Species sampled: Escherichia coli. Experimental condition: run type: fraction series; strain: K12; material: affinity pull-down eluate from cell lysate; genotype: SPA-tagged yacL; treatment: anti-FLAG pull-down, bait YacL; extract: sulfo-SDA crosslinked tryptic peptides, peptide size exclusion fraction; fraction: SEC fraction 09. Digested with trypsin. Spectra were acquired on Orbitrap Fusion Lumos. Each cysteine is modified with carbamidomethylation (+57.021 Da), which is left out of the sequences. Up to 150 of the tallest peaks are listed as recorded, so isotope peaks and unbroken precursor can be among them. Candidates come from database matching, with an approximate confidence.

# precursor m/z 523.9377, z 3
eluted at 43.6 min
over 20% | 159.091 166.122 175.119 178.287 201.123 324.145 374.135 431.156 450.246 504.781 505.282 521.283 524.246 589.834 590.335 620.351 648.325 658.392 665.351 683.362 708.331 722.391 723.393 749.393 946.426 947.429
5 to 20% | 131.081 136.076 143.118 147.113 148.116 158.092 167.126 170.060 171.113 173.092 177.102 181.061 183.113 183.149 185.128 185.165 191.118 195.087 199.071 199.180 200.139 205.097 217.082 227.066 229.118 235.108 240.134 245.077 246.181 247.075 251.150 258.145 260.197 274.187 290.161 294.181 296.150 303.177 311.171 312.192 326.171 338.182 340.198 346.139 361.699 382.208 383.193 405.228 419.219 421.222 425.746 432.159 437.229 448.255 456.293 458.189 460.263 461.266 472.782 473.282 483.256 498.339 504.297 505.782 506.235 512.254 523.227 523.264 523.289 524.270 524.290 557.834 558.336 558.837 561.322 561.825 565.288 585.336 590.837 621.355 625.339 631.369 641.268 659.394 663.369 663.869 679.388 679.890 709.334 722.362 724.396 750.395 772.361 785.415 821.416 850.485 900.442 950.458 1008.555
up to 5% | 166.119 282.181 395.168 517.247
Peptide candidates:
1) EDFGISAKPIAM(+15.99)FK - 0.99
PTMs: oxidation on M12
Molecular formula: C72H112N16O21S
Error: +0.3 ppm
Share of listed intensity explained: 36%
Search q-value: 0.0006
Organism: Escherichia coli
Order not fixed by the main ion series: E1-D2, A11-M12
Explained peaks:
- 147.113: y1
- 217.082: a2
- 227.066: b2-H2O
- 240.134: int. GIS-H2O
- 245.077: b2
- 258.145: int. GIS
- 282.181: int. PIA
- 294.181: y2
- 361.699: y6²⁺
- 374.135: b3-H2O
- 425.746: y7²⁺
- 431.156: b4-H2O
- 432.159: b4-H2O M+1
- 448.255: y4-CH4SO
- 461.266: y8²⁺
- 472.782: y9-CH4SO²⁺
- 473.282: y9-CH4SO²⁺ M+1
- 504.781: y9²⁺
- 505.282: y9²⁺ M+1
- 505.782: y9²⁺ M+2
- 512.254: y4
- 557.834: y11-CH4SO²⁺
- 558.336: y11-CH4SO²⁺ M+1
- 558.837: y11-CH4SO²⁺ M+2
- 561.322: y10²⁺
- 561.825: y10²⁺ M+1
- 589.834: y11²⁺
- 590.335: y11²⁺ M+1
- 590.837: y11²⁺ M+2
- 625.339: y5
- 631.369: y12-CH4SO²⁺
- 658.392: y6-CH4SO
- 659.394: y6-CH4SO M+1
- 663.369: y12²⁺
- 663.869: y12²⁺ M+1
- 722.391: y6
- 723.393: y6 M+1
- 724.396: y6 M+2
- 850.485: y7
- 1008.555: y9